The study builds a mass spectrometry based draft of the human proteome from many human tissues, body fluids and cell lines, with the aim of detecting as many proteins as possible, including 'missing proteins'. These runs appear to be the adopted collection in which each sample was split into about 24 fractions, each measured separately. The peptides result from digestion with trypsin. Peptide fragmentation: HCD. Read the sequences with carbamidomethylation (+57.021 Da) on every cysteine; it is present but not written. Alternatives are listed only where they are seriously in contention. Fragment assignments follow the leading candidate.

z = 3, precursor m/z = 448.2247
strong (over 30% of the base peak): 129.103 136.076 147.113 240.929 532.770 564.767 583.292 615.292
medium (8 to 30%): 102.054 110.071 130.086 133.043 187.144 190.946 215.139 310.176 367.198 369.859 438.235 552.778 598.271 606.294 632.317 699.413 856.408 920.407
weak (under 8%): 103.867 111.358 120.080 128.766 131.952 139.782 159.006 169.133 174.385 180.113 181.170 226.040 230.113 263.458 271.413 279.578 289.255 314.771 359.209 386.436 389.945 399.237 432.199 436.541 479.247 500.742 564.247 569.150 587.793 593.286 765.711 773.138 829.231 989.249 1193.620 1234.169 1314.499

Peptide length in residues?
Length: 11 residues.

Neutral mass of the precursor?
Result 1341.652 Da; calc: (m/z − 1.00728) × 3.

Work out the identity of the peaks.
147.113 (y1 +K) | 310.176 (y2 +Y) | 367.198 (y3 +G) | 438.235 (y4 +A) | 598.271 (y5 +C) | 500.742 (y8++ +RM(ox)V) | 564.767 (y9++ +Q) | 615.292 (y10++ +T) | 215.139 (b2 +IT) | 129.103 (y1-H2O) | 130.086 (y1-NH3) | 532.770 (y9-CH4SO++) | 583.292 (y10-CH4SO++) | 606.294 (y10-H2O++) | 187.144 (a2) | 133.043 (Imm-C(cam)) | 136.076 (Imm-Y)

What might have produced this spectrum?
ITQRM(ox)VCAGYK, secure, 99%

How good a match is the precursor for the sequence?
Theoretical m/z = 448.2251, thus error = -0.8 ppm.

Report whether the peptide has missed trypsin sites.
After R4; 1 in total.